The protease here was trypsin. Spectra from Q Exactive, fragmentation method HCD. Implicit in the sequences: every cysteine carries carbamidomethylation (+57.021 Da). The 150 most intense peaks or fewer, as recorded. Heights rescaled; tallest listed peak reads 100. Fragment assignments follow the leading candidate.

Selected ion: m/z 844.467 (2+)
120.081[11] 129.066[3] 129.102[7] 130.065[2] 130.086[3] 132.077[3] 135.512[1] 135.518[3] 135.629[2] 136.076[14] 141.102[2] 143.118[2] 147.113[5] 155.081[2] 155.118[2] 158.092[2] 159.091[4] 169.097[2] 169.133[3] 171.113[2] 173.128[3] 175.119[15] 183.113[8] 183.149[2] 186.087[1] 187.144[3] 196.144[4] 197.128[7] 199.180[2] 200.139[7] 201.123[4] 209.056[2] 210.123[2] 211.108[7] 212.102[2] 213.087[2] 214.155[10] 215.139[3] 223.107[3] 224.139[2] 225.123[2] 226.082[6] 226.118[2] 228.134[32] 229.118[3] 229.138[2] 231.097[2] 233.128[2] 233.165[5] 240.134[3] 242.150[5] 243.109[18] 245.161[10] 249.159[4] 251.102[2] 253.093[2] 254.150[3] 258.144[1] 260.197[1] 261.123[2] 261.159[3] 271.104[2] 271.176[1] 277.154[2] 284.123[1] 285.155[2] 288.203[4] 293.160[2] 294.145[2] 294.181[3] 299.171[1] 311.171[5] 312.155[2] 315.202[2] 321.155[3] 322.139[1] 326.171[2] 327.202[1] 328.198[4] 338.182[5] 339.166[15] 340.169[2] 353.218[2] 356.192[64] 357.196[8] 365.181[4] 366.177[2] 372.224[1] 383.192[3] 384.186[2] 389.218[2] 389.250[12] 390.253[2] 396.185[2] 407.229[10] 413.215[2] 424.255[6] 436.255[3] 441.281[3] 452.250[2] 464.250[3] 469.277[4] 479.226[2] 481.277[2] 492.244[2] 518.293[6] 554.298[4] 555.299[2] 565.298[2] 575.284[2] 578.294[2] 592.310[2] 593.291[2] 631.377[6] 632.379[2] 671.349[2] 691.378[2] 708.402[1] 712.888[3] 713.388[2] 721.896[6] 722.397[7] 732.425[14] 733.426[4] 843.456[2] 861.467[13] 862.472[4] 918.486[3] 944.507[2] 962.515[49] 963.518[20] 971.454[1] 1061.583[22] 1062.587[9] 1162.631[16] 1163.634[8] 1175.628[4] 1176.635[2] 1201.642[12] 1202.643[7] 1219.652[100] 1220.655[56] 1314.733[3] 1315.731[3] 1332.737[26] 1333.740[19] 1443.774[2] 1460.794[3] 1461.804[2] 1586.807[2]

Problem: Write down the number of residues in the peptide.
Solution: It contains 15 residues.

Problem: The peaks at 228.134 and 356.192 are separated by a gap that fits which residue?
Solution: Here the gap is 128.058, a match for glutamine (Q) with its residue mass of 128.059.

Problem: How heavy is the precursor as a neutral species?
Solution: That works out to 1686.919 Da: (m/z − 1.00728) × 2.

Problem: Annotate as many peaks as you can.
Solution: [(1219.65, "y11"), (356.19, "b3"), (1220.66, "y11 iso1"), (962.52, "y8"), (228.13, "b2"), (1332.74, "y12"), (1061.58, "y9"), (963.52, "y8 iso1"), (1333.74, "y12 iso1"), (243.11, "int. NQ"), (1162.63, "y10"), (339.17, "b3-17"), (175.12, "y1"), (732.43, "y6"), (861.47, "y7"), (1201.64, "y11-18"), (389.25, "y3"), (214.16, "int. QI-28"), (1062.59, "y9 iso1"), (1163.63, "y10 iso1"), (183.11, "int. TV-18"), (357.20, "b3 iso1"), (197.13, "int. TL-18"), (211.11, "b2-17"), (1202.64, "y11-18 iso1"), (722.40, "y13-18^2 iso1"), (200.14, "a2"), (721.90, "y13-18^2"), (518.29, "y4"), (631.38, "y5"), (338.18, "b3-18"), (242.15, "int. QI"), (469.28, "b4"), (328.20, "a3"), (862.47, "y7 iso1"), (201.12, "int. TV"), (288.20, "y2"), (733.43, "y6 iso1"), (1315.73, "y12-18 iso1"), (215.14, "int. TL"), (1460.79, "y13"), (187.14, "int. TL-28"), (441.28, "a4"), (1314.73, "y12-18"), (173.13, "int. TV-28"), (240.13, "int. GTV-18"), (1461.80, "y13 iso1"), (213.09, "int. TE-18"), (229.14, "b2 iso1"), (1443.77, "y13-17"), (452.25, "b4-17"), (171.11, "int. IG"), (340.17, "b3-17 iso1"), (413.22, "int. NQIG"), (231.10, "int. TE"), (944.51, "y8-18"), (143.12, "int. IG-28"), (210.12, "b2-18"), (158.09, "y1-17"), (390.25, "y3 iso1"), (632.38, "y5 iso1"), (258.14, "int. GTV"), (299.17, "int. QIG"), (271.18, "y2-17"), (708.40, "b7-18"), (372.22, "y3-17")]

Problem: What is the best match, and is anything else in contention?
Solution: LNQIGTVTETLETIR
Conf.: 99%